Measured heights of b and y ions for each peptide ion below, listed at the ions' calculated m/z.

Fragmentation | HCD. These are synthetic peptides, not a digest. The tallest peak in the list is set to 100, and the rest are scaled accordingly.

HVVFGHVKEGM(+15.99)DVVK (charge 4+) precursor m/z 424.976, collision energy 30
147.11	96	y1
173.13	5	y3 2+
237.13	100	b2
246.18	34	y2
336.20	40	b3
339.18	39	b6 2+
345.25	16	y3
386.54	22	y10 3+
388.71	6	b7 2+
451.55	62	b12 3+
454.57	13	y12 3+
460.28	32	y4
461.24	16	y8 2+
483.27	11	b4
484.57	6	b13 3+
510.77	21	y9 2+
517.28	4	b9 2+
540.29	56	b5
579.30	6	y10 2+
607.81	15	y11 2+
619.31	5	b11 2+
664.33	7	y6
676.82	31	b12 2+
681.35	30	y12 2+
726.36	5	b13 2+
730.88	5	y13 2+
776.42	7	b7
793.38	16	y7
921.47	7	y8

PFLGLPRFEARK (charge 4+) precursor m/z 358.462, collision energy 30
147.11	9	y1
187.63	7	y3 2+
245.13	24	b2
301.84	6	y7 3+
358.21	16	b3
374.25	12	y3
403.74	4	y6 2+
415.23	19	b4
445.26	2	y11 3+
452.26	87	y7 2+
503.29	2	y4
508.80	7	y8 2+
528.32	3	b5
529.30	6	b9 2+
537.31	100	y9 2+
593.86	33	y10 2+
650.36	4	y5

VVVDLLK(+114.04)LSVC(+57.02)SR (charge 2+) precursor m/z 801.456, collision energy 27
175.12	6	y1
199.14	14	b2
262.15	6	y2
413.24	7	b4
422.18	11	y3
441.28	4	b7 2+
521.25	10	y4
526.32	10	b5
608.28	36	y5
639.41	10	b6
652.85	8	y10 2+
670.88	100	b11 2+
702.39	16	y11 2+
721.37	37	y6
881.55	11	b7
963.50	37	y7
994.63	9	b8
1076.59	25	y8
1180.73	4	b10
1189.67	9	y9
1304.70	12	y10
1403.77	10	y11

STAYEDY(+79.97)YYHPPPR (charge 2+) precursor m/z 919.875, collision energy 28
175.12	4	y1
260.12	11	b3
369.22	20	y3
466.28	100	y4
603.34	10	y5
644.26	4	y9 2+
766.40	12	y6
790.32	5	y11 2+
825.83	11	y12 2+
1172.49	13	y8
1287.52	20	y9
1373.47	18	b10
1416.56	11	y10

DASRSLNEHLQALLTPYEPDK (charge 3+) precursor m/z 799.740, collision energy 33
147.11	26	y1
262.14	15	y2
359.19	94	y3
430.20	3	b4
488.24	11	y4
505.74	89	b9 2+
562.28	38	b10 2+
626.31	81	b11 2+
630.32	5	b6
661.83	100	b12 2+
718.37	53	b13 2+
744.36	12	b7
748.35	44	y6
774.91	20	b14 2+
825.43	13	b15 2+
849.40	24	y7
873.41	55	b8
955.49	5	b17 2+
962.48	18	y8
1010.47	24	b9
1075.57	10	y9
1123.55	12	b10
1146.60	14	y10
1274.66	11	y11
1387.75	4	y12

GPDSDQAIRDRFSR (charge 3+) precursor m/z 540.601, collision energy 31
155.08	38	b2
175.12	20	y1
270.11	38	b3
283.16	93	y4 2+
340.68	12	y5 2+
357.14	10	b4
409.22	15	y3
418.73	5	y6 2+
472.17	35	b5
510.79	10	y8 2+
574.82	100	y9 2+
606.29	12	b11 2+
632.33	15	y10 2+
675.85	40	y11 2+
723.34	8	b13 2+
733.36	73	y12 2+
1055.48	18	b10